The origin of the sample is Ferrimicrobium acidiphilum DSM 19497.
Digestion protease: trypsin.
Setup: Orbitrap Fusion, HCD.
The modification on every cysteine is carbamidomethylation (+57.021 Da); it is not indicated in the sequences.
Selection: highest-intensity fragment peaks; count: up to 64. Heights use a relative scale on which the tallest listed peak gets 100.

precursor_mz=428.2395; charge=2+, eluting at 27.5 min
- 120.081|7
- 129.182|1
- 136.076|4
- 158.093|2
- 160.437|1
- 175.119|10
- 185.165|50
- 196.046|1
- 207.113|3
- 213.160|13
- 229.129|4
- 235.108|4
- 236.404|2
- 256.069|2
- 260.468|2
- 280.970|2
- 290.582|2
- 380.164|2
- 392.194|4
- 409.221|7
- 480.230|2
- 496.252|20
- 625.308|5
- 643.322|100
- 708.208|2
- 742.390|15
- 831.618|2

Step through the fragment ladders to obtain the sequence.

Precursor: m/z 428.2395; charge: 2+; neutral mass: 854.464 Da.

The y series is read from the C-terminus and starts from water plus a proton (19.018):
y1 175.119: +156.101 = R
y3 409.221: +234.102 = a gap consistent with A + Y, or F + S, or H + P
y4 496.252: +87.031 = S
y5 643.322: +147.070 = F
y6 742.390: +99.068 = V
MH+ exceeds the last y ion by 113.08, corresponding to L/I

Together the steps give LVFS<gap 234.102>R, with each open stretch written as its mass. Any L could be I.

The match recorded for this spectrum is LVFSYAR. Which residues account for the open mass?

234.102: YA, 234.100 by calculation
Peptide mass: 854.465 Da (calculated).

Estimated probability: 0.99
Peak labels: 643.322 = y5; 185.165 = a2; 496.252 = y4; 742.390 = y6; 213.160 = b2; 175.119 = y1; 120.081 = imm. F; 409.221 = y3; 625.308 = y5-H2O; 136.076 = imm. Y; 392.194 = y3-NH3; 235.108 = internal FS; 229.129 = y2-NH3; 207.113 = internal FS-CO; 158.093 = y1-NH3